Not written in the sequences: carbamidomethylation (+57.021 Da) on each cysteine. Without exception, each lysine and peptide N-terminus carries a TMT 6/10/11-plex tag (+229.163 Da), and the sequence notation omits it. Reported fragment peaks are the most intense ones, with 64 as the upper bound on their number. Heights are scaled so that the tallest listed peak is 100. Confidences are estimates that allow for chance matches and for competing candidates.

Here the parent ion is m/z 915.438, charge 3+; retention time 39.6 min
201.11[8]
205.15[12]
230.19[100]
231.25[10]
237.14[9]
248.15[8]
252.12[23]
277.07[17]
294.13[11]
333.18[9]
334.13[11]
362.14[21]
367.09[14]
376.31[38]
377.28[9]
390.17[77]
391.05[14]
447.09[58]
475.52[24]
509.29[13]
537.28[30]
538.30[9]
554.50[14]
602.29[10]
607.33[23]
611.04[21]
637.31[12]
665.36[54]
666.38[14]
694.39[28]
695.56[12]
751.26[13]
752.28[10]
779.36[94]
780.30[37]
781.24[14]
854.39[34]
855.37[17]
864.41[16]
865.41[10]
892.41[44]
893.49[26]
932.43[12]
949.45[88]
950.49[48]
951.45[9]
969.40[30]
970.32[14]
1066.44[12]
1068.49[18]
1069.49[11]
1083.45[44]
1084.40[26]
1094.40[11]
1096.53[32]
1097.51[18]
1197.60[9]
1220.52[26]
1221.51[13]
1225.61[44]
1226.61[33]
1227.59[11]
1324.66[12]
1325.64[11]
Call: CFQNLGFEVTVHNDCSCAK
Estimated confidence: 0.99
Mods: only the fixed ones | Formula: C111[13C]8H184N30[15N]2O36S3 | Bonds covered: 16 of 18 | From protein: Caspase-7 (Casp7, P97864) | Species: Mus musculus | Neutral mass: 2743.292 Da | Order not fixed by the main ion series: T10-V11, C17-A18
Annotated peaks: 376.31: y1 | 607.33: y3 | 694.39: y4 | 854.39: y5 | 969.40: y6 | 1083.45: y7 | 1220.52: y8 | 611.04: y8^2+ | 390.17: b1 | 537.28: b2 | 665.36: b3 | 779.36: b4 | 892.41: b5 | 949.45: b6 | 1096.53: b7 | 1225.61: b8 | 1324.66: b9 | 1066.44: y7-NH3 | 932.43: b6-NH3 | 362.14: a1 | 509.29: a2 | 637.31: a3 | 864.41: a5 | 1068.49: a7 | 1197.60: a8 | 377.28: y1 M+1 | 391.05: b1 M+1 | 538.30: b2 M+1 | 666.38: b3 M+1 | 695.56: y4 M+1 | 780.30: b4 M+1 | 855.37: y5 M+1 | 893.49: b5 M+1 | 950.49: b6 M+1 | 970.32: y6 M+1 | 1084.40: y7 M+1 | 1097.51: b7 M+1 | 1221.51: y8 M+1 | 1226.61: b8 M+1 | 1325.64: b9 M+1

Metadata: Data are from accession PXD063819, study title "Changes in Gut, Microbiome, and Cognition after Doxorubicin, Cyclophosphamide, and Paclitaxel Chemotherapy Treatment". Organism(s): Mus musculus. Proteolytic enzyme: trypsin. Tandem mass spectra were obtained on Orbitrap Eclipse. Fragment masses are of low resolution, good to about 0.5 m/z.